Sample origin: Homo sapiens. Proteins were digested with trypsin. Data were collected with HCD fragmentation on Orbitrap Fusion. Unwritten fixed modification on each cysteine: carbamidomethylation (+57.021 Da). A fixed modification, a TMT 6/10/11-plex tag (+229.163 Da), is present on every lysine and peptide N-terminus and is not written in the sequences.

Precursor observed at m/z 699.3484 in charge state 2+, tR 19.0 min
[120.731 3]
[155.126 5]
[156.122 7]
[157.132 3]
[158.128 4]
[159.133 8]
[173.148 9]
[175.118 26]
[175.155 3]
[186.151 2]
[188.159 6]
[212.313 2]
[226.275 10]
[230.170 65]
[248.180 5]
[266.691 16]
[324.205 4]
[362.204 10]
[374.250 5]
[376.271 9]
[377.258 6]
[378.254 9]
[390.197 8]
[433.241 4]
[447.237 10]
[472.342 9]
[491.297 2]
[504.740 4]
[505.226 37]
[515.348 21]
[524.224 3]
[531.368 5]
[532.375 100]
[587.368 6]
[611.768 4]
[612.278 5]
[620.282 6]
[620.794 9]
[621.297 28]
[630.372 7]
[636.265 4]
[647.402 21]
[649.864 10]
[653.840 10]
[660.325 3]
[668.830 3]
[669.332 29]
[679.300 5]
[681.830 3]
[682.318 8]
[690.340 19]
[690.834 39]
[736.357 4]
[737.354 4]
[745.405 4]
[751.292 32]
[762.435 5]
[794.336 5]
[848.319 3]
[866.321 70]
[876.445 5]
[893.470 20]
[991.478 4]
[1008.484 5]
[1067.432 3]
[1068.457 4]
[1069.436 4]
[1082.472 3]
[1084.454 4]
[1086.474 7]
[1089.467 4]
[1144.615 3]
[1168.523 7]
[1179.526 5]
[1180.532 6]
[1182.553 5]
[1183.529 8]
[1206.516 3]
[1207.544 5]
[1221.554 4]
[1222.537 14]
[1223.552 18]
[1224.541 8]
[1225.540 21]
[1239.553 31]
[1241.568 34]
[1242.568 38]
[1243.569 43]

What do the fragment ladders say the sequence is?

Precursor m/z 699.3484 at 2+ works out to 1396.682 Da neutral mass.

y ladder as read from the C-terminus, with water plus a proton (19.018) as the base:
y1 175.118: +156.100 = R
y2 532.375: +357.257 = K(+229.16)
y3 647.402: +115.027 = D
y4 762.435: +115.033 = D
y5 893.470: +131.035 = M
y6 1008.484: +115.014 = D
From the last y ion to the intact peptide (MH+): 389.21 = C(+57.02) with the terminal +229.16

Reading from the N-terminal end, the b series starts at a proton (1.007):
b1 390.197: +389.190 = C(+57.02) with the terminal +229.16
b2 505.226: +115.029 = D
b3 636.265: +131.039 = M
b4 751.292: +115.027 = D
b5 866.321: +115.029 = D
MH+ - H2O - last b ion: 513.36 = a gap that could be K(+229.16) + R

Sequence matched: CDMDDKR (theoretical mass 1396.684 Da).

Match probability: 0.99
Peak assignments:
175.118 → y1
230.170 → tag ion
362.204 → a1
390.197 → b1
447.237 → y5(2+)
505.226 → b2
515.348 → y2-NH3
532.375 → y2
630.372 → y3-NH3
636.265 → b3
647.402 → y3
690.340 → prec-H2O(2+)
690.834 → prec-NH3(2+)
745.405 → y4-NH3
751.292 → b4
762.435 → y4
866.321 → b5
876.445 → y5-NH3
893.470 → y5
1008.484 → y6